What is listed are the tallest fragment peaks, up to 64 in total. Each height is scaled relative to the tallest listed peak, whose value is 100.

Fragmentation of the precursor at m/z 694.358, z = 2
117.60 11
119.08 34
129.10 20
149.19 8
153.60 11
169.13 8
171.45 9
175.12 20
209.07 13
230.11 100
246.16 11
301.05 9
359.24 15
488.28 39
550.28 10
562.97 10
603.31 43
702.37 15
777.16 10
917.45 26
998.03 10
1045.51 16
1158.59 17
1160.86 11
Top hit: TQLQSQVN[Deamidated]ELAR (0.99)
PTMs: deamidation on N8; Formula: C57H98N18O22; Calculated monoisotopic mass: 1386.7103 Da; Explained intensity: 64%; Backbone bonds with an ion: 9 of 11; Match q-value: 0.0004; Measured neutral mass: 1386.701 Da; Stretches of unproven order: T1-Q2, S5-Q6
Fragment assignments:
117.60 11 none
119.08 34 none
129.10 20 none
149.19 8 none
153.60 11 none
169.13 8 none
171.45 9 none
175.12 20 y1
209.07 13 none
230.11 100 b2
246.16 11 y2
301.05 9 none
359.24 15 y3
488.28 39 y4
550.28 10 none
562.97 10 none
603.31 43 y5
702.37 15 y6
777.16 10 none
917.45 26 y8
998.03 10 none
1045.51 16 y9
1158.59 17 y10
1160.86 11 none

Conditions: organism=Nitrospira moscoviensis. Experimental condition: run type: fraction series; strain: M-1; genome: NZ_CP011801.1; material: cells; medium: NOB mineral salts medium with nitrite; setting: membrane bioreactor, steady state; extract: soluble protein fraction, high pH reversed-phase fractionated; fraction: high pH fraction 1. The sample was digested using trypsin. The spectra were recorded on Q Exactive.